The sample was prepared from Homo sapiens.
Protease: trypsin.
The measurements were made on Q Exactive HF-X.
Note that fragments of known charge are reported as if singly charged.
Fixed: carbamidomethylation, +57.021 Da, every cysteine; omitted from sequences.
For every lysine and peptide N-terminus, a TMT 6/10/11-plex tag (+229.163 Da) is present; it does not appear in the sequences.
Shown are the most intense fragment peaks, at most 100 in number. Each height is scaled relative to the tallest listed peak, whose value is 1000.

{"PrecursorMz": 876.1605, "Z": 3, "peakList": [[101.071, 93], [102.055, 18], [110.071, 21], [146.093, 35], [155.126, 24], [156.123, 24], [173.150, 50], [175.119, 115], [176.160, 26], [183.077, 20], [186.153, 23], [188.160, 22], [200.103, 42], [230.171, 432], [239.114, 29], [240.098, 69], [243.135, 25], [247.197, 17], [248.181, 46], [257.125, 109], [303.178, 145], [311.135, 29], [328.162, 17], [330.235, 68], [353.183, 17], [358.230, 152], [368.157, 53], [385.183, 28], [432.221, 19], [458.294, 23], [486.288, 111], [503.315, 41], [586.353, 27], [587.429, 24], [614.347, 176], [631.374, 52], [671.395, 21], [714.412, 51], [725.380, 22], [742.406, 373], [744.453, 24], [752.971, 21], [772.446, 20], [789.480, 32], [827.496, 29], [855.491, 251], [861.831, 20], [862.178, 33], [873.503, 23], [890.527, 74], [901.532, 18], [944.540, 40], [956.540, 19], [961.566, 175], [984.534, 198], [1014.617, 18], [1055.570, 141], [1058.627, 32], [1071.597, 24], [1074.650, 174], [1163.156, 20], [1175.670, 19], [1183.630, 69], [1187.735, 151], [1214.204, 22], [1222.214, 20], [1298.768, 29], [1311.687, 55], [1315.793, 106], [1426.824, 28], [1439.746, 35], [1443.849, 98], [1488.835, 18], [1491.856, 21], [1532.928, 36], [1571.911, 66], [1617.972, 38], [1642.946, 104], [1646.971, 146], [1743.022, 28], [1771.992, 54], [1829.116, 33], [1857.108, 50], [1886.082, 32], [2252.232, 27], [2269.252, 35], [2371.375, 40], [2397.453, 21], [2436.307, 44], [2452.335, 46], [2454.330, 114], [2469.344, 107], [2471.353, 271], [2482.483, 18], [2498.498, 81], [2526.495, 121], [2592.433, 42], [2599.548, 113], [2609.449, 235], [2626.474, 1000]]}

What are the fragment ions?
175.119 is y1 +R, 303.178 is y2 +Q, 432.221 is y3 +E, 789.480 is y4 +K, 890.527 is y5 +T, 961.566 is y6 +A, 1074.650 is y7 +L, 1187.735 is y8 +L, 1315.793 is y9 +Q, 1443.849 is y10 +Q, 1571.911 is y11 +Q, 1642.946 is y12 +A, 1771.992 is y13 +E, 2269.252 is y17, 358.230 is b1 +Q, 486.288 is b2 +Q, 614.347 is b3 +Q, 742.406 is b4 +Q, 855.491 is b5 +I, 984.534 is b6 +E, 1055.570 is b7 +A, 1183.630 is b8 +Q, 1311.687 is b9 +Q, 1439.746 is b10 +Q, 772.446 is y4-NH3, 873.503 is y5-NH3, 944.540 is y6-NH3, 1298.768 is y9-NH3, 1426.824 is y10-NH3, 2252.232 is y17-NH3, 725.380 is b4-NH3, 330.235 is a1, 458.294 is a2, 586.353 is a3, 714.412 is a4, 827.496 is a5, 956.540 is a6, 2626.474 is prec, 200.103 is int. AQ, 243.135 is int. IE, 257.125 is int. QQ, 328.162 is int. AQQ, 385.183 is int. QQQ, 101.071 is imm. Q, 102.055 is imm. E, 230.171 is intact tag

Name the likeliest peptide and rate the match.
QQQQIEAQQQLLATKEQR
Posterior probability: 0.99

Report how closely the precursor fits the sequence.
Compared with the calculated m/z (876.1607), the error amounts to -0.3 ppm.

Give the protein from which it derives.
Apoptosis-stimulating of p53 protein 2 (TP53BP2, Q13625), residues 138 to 155.

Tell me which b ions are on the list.
b1, b2, b3, b4, b5, b6, b7, b8, b9 and b10.